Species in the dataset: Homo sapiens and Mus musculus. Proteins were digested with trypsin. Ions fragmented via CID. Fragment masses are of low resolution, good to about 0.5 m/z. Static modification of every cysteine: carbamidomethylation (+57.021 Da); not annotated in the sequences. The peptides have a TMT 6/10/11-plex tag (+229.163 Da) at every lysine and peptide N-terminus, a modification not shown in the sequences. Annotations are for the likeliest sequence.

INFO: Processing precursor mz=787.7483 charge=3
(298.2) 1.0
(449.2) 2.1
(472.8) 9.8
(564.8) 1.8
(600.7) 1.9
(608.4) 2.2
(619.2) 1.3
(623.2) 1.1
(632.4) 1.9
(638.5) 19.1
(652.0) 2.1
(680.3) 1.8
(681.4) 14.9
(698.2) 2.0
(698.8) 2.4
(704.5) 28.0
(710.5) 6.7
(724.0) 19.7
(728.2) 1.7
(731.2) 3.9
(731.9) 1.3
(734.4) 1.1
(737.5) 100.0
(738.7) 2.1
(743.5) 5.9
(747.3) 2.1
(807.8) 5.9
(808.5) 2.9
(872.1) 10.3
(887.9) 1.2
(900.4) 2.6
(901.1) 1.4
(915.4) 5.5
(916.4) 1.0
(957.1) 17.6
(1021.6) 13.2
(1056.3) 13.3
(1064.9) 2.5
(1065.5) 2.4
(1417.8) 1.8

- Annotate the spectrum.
  * 449.2 = y4
* 619.2 = y6
* 747.3 = y7
* 915.4 = y9
* 472.8 = b5^2
* 724.0 = b11^2
* 807.8 = b13^2
* 872.1 = b14^2
* 900.4 = b15^2
* 957.1 = b16^2
* 1021.6 = b17^2
* 1064.9 = b18^2
* 1056.3 = b18-18^2
* 916.4 = y9 iso1

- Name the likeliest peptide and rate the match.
  SAAQKPSSSGSPAQGIESVD
Match confidence: confident, 99%